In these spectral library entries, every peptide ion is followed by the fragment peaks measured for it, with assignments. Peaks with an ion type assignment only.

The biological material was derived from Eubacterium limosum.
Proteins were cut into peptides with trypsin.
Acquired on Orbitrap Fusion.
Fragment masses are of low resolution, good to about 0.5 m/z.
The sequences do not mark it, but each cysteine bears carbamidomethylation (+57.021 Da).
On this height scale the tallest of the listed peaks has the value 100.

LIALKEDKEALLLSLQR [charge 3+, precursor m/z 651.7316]
416.35 11 y_3+; 485.22 15 y_4-H2O+; 503.33 51 y_4+; 586.34 11 y_10++; 613.02 46 b_11++
616.45 100 y_5+; 617.49 37 y_5+ isotope; 643.53 26 y_11++; 669.68 55 b_12++; 712.47 11 y_6-NH3+
726.18 40 b_13++; 729.46 41 y_6+; 730.49 17 y_6+ isotope; 769.60 13 b_14++; 826.29 13 b_15++
842.56 14 y_7+; 864.29 28 y_15++
Chance of being right: 99%

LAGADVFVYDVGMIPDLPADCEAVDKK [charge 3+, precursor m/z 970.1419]
425.19 4 y_7++; 527.40 6 b_6+; 566.97 7 y_10++; 674.40 5 b_7+; 729.62 43 y_13++
755.45 3 b_8-H2O+; 773.46 9 b_8+; 786.16 8 y_14++; 851.74 9 y_15++; 880.15 35 y_16++
929.47 4 y_17++; 932.71 3 y_26+++; 1068.76 62 y_19++; 1118.27 44 y_20++; 1150.60 8 b_11+
1191.86 100 y_21++; 1241.25 13 y_22++; 1298.90 32 y_23++; 1338.73 6 b_13+; 1362.98 27 y_25++
1451.81 13 b_14+; 1452.84 4 b_14+ isotope; 1457.79 6 y_13+; 1458.87 3 y_13+ isotope
Chance of being right: 99%

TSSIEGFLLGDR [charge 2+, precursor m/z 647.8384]
347.10 83 y_3+; 371.12 27 b_4-H2O+; 460.22 83 y_4+; 500.22 26 b_5-H2O+; 518.21 30 b_5+
553.85 30 y_10++; 573.28 47 y_5+; 638.74 97 p-H2O++; 720.35 31 y_6+; 777.37 100 y_7+
778.38 29 y_7+ isotope; 835.38 27 b_8+; 906.46 85 y_8+; 907.61 52 y_8+ isotope; 930.48 25 b_9-H2O+
948.43 39 b_9+; 1106.47 27 y_10+
Chance of being right: 99%